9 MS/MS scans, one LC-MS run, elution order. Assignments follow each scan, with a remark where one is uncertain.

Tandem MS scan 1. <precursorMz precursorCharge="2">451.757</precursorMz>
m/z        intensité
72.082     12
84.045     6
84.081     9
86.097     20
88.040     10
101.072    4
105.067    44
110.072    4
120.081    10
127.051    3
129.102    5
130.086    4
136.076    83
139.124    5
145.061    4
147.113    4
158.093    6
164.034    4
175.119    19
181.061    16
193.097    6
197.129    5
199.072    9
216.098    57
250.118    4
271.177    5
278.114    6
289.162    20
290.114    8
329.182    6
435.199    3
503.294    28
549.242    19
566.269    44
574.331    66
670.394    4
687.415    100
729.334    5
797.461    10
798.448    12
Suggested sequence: SQLASQIR
Estimated probability: 99%
Peak assignments: {"y6": 687.415, "y5": 574.331, "b2": 216.098, "y4": 503.294, "L/I immonium": 86.097, "y1": 175.119, "y7-NH3": 798.448, "y7-H2O": 797.461, "b2-NH3": 199.072, "y1-NH3": 158.093, "b3": 329.182, "Q-NH3 immonium": 84.045, "y2-NH3": 271.177, "Q immonium": 101.072, "y6-NH3": 670.394}

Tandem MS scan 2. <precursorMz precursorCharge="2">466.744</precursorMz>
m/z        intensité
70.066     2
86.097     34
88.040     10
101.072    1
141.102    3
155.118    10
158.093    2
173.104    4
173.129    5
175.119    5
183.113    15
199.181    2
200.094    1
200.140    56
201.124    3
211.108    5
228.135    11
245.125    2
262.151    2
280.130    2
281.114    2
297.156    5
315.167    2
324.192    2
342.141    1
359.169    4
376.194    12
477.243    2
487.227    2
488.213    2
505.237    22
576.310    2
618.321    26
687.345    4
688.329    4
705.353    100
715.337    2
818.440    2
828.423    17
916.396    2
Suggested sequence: NLSIENSR
Estimated probability: 99%
Peak assignments: {"y6": 705.353, "a2": 200.140, "L/I immonium": 86.097, "y5": 618.321, "y4": 505.237, "internal LS-H2O": 183.113, "y3": 376.194, "b2": 228.135, "y1": 175.119, "b2-NH3": 211.108, "b3-H2O": 297.156, "internal LS-CO": 173.129, "y6-NH3": 688.329, "y3-NH3": 359.169, "y6-H2O": 687.345, "internal LS": 201.124, "y4-H2O": 487.227, "y4-NH3": 488.213, "y2": 262.151, "y7": 818.440, "b3": 315.167, "y2-NH3": 245.125, "y1-NH3": 158.093}

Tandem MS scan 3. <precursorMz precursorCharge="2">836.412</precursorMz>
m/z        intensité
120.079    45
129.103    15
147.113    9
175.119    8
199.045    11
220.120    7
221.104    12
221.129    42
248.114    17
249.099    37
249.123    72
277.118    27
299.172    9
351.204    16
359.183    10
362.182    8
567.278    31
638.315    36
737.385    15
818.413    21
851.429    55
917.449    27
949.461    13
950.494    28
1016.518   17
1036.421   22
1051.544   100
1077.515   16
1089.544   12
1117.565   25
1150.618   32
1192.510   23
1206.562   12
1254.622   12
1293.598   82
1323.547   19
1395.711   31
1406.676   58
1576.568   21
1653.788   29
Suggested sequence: FESGTVTVNVASEGFK
Estimated probability: 90%
Peak assignments: {"y10": 1051.544, "a2": 249.123, "y8": 851.429, "F immonium": 120.079, "y6": 638.315, "y11": 1150.618, "y14": 1395.711, "y5": 567.278, "y9": 950.494, "b2": 277.118, "y3": 351.204, "y1-H2O": 129.103, "y7": 737.385, "y1": 147.113}

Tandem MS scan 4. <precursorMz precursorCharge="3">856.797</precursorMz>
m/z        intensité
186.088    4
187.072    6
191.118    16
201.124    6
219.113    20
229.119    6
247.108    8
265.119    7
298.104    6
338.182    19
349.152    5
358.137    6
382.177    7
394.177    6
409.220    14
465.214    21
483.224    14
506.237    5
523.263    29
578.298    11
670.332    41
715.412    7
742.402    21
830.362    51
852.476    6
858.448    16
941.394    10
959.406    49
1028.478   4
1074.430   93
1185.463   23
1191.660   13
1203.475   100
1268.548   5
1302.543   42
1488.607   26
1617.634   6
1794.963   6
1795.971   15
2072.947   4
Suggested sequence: AIQGYLQPGSAYKPLLYSAAIDTK
Estimated probability: 60%
Alternatives: other, probability 40%
Peak assignments: {"y11": 1191.660, "y17": 1794.963}
Likely interfering peptide: AFYTIDGGQEGEVEDEC[+57.0215]FNAYR (3+, m/z 857.37): b2 219.113, y2 338.182, b3 382.177, y3 409.220, b4 483.224, y4 523.263, y5 670.332, y6 830.362, y7 959.406, y8 1074.430, y9 1203.475, b12 1268.548, y10 1302.543, y12 1488.607

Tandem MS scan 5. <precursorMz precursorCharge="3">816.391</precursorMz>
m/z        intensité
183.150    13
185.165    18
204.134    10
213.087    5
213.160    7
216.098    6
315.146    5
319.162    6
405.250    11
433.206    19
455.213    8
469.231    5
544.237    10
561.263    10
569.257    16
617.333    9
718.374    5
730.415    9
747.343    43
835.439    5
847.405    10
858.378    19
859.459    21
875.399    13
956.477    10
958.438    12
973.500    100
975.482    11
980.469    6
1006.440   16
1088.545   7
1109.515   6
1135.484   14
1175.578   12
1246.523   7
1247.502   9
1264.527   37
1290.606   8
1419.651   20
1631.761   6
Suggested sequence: KLYPDLENPIEEMQWQNDGK
Estimated probability: 99%
Peak assignments: {"b8": 973.500, "y6": 747.343, "y10": 1264.527, "b7": 859.459, "y4": 433.206, "y7-NH3": 858.378, "internal PDLEN": 569.257, "y8": 1006.440, "y9": 1135.484, "y7": 875.399, "b3": 405.250, "b8-NH3": 956.477, "y2": 204.134, "y5": 561.263, "y5-NH3": 544.237, "b5": 617.333, "b6": 730.415, "y10-NH3": 1247.502, "internal PDLE": 455.213, "y10-H2O": 1246.523, "y3": 319.162, "internal PD": 213.087, "internal PIEE": 469.231, "internal QW": 315.146}

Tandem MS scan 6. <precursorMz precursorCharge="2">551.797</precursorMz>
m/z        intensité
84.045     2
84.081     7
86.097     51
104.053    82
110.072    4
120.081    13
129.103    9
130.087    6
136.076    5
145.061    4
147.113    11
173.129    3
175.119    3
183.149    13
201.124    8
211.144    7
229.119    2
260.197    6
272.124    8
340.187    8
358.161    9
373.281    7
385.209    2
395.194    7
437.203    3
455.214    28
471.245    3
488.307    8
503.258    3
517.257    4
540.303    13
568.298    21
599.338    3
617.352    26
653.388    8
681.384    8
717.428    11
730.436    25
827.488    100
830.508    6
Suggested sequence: SGMPLEDLLK
Estimated probability: 99%
Peak assignments: {"y7": 827.488, "M immonium": 104.053, "L/I immonium": 86.097, "internal PLED": 455.214, "y5": 617.352, "y6": 730.436, "internal PLEDL": 568.298, "internal PL-CO": 183.149, "y1": 147.113, "y1-H2O": 129.103, "internal LED": 358.161, "y4": 488.307, "internal PLE": 340.187, "internal DL-CO": 201.124, "internal PLEDLL": 681.384, "internal PL": 211.144, "K-NH3 immonium": 84.081, "y3": 373.281, "y1-NH3": 130.087, "y2": 260.197, "b2": 145.061, "internal LEDL": 471.245, "y5-H2O": 599.338, "internal DL": 229.119, "E-H2O immonium": 84.045}

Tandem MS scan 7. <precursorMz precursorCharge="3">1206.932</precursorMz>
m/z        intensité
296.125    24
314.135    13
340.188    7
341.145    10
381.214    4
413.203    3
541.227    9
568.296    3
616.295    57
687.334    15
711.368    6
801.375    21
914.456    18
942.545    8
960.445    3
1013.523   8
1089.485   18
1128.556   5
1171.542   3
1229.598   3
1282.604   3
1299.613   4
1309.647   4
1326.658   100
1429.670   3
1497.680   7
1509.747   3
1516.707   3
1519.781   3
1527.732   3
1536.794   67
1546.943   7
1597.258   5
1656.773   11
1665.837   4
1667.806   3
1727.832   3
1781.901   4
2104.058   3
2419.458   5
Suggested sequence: ESPLPENAEGFSKEPIEVEPLPTDVLNAPQDEK
Estimated probability: 90%
Peak assignments: {"y12": 1326.658, "y14": 1536.794, "y5": 616.295, "b3-H2O": 296.125, "y7": 801.375, "y8": 914.456, "y6": 687.334, "b3": 314.135, "internal PEN": 341.145, "internal PENAE": 541.227, "y9": 1013.523, "internal LPE": 340.188, "b14-H2O": 1497.680, "y13-H2O²⁺": 711.368, "y10": 1128.556, "y15": 1665.837, "internal PTDV": 413.203, "b11": 1171.542, "internal PIEVE": 568.296, "y11": 1229.598, "y14-NH3": 1519.781, "b32-H2O²⁺": 1727.832}

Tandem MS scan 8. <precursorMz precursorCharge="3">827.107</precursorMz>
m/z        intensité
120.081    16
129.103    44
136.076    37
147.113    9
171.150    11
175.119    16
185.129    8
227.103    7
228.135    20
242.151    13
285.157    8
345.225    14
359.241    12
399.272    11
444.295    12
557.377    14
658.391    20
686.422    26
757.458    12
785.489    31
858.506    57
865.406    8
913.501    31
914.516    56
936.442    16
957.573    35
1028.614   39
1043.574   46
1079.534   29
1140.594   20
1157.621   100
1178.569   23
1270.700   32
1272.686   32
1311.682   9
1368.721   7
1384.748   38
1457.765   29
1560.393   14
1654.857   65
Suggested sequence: IAGLEEHDALEIFKPEAEALGVK
Estimated probability: 90%
Peak assignments: {"y1-H2O": 129.103, "y9": 913.501, "b11": 1178.569, "F immonium": 120.081, "b9": 936.442, "b3": 242.151, "y1": 147.113, "b2": 185.129, "b8": 865.406}

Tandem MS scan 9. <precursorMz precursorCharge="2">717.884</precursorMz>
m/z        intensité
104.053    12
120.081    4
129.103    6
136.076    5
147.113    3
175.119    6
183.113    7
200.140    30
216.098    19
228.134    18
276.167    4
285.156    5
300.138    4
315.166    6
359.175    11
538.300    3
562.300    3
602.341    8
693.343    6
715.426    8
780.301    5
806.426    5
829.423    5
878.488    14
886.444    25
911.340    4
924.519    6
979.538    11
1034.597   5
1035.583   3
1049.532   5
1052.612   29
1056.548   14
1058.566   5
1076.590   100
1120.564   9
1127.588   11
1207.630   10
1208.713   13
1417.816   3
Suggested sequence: NLMPTYLLQWR
Estimated probability: 99%
Peak assignments: {"y8": 1076.590, "a2": 200.140, "b2": 228.134, "y6": 878.488, "b9-H2O": 1056.548, "M immonium": 104.053, "b3": 359.175, "y7": 979.538, "y9": 1207.630, "y5": 715.426, "y4": 602.341, "y1": 175.119, "Y immonium": 136.076}
Likely interfering peptide: TNVAGWLMGQVMK (2+, m/z 717.87): y1 147.113, b2 216.098, b3 315.166, y5 562.300, y6 693.343, y7 806.426, y9 1049.532, y10 1120.564

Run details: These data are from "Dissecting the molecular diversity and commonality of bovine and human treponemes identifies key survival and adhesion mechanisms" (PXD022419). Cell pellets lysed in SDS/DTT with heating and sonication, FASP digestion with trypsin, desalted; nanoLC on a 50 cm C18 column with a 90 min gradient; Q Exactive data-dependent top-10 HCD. Recorded for this sample: organism: Treponema phagedenis; material: cell pellet. Digestion was done with trypsin. The peptides were measured on Q Exactive.